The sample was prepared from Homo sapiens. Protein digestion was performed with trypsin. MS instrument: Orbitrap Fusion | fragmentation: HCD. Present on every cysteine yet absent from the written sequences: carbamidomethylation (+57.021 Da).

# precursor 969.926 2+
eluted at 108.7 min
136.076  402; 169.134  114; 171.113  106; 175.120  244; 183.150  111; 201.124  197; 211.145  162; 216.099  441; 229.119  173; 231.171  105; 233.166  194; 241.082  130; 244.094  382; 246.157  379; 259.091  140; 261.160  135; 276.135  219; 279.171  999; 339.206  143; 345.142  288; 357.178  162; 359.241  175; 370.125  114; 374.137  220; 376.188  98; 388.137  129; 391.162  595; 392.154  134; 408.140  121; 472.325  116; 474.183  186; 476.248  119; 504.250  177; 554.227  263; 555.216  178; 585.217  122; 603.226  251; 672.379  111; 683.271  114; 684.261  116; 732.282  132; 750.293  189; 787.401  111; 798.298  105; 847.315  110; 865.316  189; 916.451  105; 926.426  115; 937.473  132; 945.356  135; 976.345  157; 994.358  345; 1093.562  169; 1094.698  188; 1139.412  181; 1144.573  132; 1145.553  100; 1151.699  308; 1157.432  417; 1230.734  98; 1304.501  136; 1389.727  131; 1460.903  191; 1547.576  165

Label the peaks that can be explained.
y2 279.17 | b2 216.10 | b3 345.14 | b4 474.18 | b5 603.23 | b6 750.29 | b7 865.32 | b8 994.36 | b9 1157.43 | b10 1304.50 | b12 1547.58 | y2-18 261.16 | b5-18 585.22 | b6-18 732.28 | b7-18 847.32 | b8-18 976.35 | b9-18 1139.41 | int QDL 357.18 | int EEE-18 370.13 | int DLF 376.19 | int EEE 388.14 | int FQD 391.16 | int DEY 408.14 | int FQDL 504.25 | int YFQD 554.23 | immonium Y 136.08

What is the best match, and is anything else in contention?
SQEEEFDEYFQDLFL
Confidence in the match: secure, 99%

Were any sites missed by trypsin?
No, none.

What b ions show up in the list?
b2, b3, b4, b5, b6, b7, b8, b9, b10 and b12.